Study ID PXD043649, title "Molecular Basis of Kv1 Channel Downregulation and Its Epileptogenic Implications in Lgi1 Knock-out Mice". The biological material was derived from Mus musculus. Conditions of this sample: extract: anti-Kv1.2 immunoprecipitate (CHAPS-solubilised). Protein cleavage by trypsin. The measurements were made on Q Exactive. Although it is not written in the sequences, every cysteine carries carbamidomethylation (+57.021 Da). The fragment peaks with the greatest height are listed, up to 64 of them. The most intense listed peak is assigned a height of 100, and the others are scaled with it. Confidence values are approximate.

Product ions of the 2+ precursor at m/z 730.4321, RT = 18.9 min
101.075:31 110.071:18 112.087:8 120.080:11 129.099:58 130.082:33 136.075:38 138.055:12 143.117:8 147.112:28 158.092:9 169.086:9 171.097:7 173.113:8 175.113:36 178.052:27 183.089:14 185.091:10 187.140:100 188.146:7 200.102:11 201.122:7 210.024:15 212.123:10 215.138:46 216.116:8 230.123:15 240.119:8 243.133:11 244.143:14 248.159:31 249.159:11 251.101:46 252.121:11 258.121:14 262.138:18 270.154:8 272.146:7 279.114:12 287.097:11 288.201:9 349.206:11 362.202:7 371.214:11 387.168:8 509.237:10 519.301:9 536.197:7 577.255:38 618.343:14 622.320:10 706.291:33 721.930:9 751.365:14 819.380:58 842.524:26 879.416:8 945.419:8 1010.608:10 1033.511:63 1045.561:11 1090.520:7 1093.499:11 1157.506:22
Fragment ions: imm. R-NH3 at 112.087, imm. F at 120.080, y1+ at 147.112, y2+ at 248.159, y3+ at 349.206, b4+ at 519.301, y6+ at 618.343, b7+ at 842.524, b9+ at 1010.608
Peptide: KFSRPLLPATTTK (fairly high, 90%)
Molecular formula: C67H114N18O18 | Precursor mass error: -4.2 ppm | Matched intensity: 12% | Protein match: PH and SEC7 domain-containing protein 3 (Psd3, Q2PFD7) | Measured neutral mass: 1458.850 Da | Stretches of unproven order: K1-R4, P5-L7, P8-A9